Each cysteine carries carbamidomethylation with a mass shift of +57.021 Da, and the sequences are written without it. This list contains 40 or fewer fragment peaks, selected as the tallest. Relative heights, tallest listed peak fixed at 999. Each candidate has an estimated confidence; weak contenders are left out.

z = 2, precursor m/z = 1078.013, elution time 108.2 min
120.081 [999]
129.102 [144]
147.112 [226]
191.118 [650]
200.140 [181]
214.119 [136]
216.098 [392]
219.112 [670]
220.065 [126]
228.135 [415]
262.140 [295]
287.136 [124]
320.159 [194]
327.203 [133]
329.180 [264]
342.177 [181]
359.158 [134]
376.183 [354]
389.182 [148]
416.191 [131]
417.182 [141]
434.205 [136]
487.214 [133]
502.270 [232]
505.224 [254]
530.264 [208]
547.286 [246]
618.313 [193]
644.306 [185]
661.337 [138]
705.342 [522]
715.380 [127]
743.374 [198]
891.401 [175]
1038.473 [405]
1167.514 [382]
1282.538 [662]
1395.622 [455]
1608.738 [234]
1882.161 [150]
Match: FATNLNVLN[+0.9840]EFADSLENDK
Certainty: 99%
PTMs: deamidation on N9
Chemical formula: C94H143N23O35
Theoretical neutral mass: 2154.0117 Da
Backbone bonds with an ion: 16 of 18
Order not fixed by the main ion series: F1-A2, A12-D13
Annotation: imm(F) (120.081), y1-H2O (129.102), y1 (147.112), a2 (191.118), internal NL-CO (200.140), internal NV (214.119), internal TN (216.098), b2 (219.112), internal NL (228.135), y2 (262.140), internal ATN (287.136), b3 (320.159), internal LNV (327.203), internal TNL (329.180), internal NLN (342.177), y3-NH3 (359.158), y3 (376.183), b4-H2O (416.191), b4-NH3 (417.182), b4 (434.205), y4-H2O (487.214), y4 (505.224), b5-NH3 (530.264), b5 (547.286), y5 (618.313), b6-NH3 (644.306), b6 (661.337), y6 (705.342), b7-NH3 (743.374), y8 (891.401), y9 (1038.473), y10 (1167.514), y11 (1282.538), y12 (1395.622), y14 (1608.738)

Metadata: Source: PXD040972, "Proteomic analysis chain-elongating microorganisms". The sample: organism: Clostridium kluyveri-dominated enrichment culture; material: cell pellet; medium: mineral medium. Digestion protease: trypsin. Data were collected with HCD fragmentation on Q Exactive.